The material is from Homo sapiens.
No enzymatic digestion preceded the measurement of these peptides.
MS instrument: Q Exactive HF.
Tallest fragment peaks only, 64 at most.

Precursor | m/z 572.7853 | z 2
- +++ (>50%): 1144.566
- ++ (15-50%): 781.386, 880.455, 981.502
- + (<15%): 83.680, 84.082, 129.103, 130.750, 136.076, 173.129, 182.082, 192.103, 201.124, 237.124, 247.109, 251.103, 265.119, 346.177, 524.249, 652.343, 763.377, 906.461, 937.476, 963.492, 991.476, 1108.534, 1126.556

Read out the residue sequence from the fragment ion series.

The precursor, m/z 572.7853 with charge state 2+, has neutral mass 1143.556 Da.

The y ladder begins at 19.018 (water plus a proton) and is read from the C-terminus:
y1 182.082: +163.064 = Y
y? 524.249: +342.167 = a gap that could be R + W
y? 652.343: +128.094 = K
y? 781.386: +129.043 = E
y? 880.455: +99.069 = V
y? 981.502: +101.047 = T
Subtract the last y ion from the whole peptide (MH+): 163.06 = Y

The b series goes from the N-terminus, and its starting value is a proton (1.007):
b2 265.119: +264.112 = a gap that could be T + Y
b? 963.492: +698.373 = a gap (residues unknown)
Step from the final b ion to the whole peptide (MH+ - H2O): 163.06 = Y

Together the steps give YTVEK<342.167>Y, with each open stretch written as its mass.

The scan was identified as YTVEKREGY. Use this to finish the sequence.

- REG: calculated 342.165, observed 342.167
Whole peptide: calculated 1143.556 Da, measured 1143.556.

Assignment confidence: confident
Ion assignments: y1 (182.082), y4 (524.249), y5 (652.343), y6 (781.386), y7 (880.455), y8 (981.502), b2 (265.119), b8 (963.492), y6-H2O (763.377), b2-H2O (247.109), b3-H2O (346.177), a2 (237.124), precursor (1144.566), internal TV-CO (173.129), internal TV (201.124), Imm-K-NH3 (84.082), Imm-Y (136.076)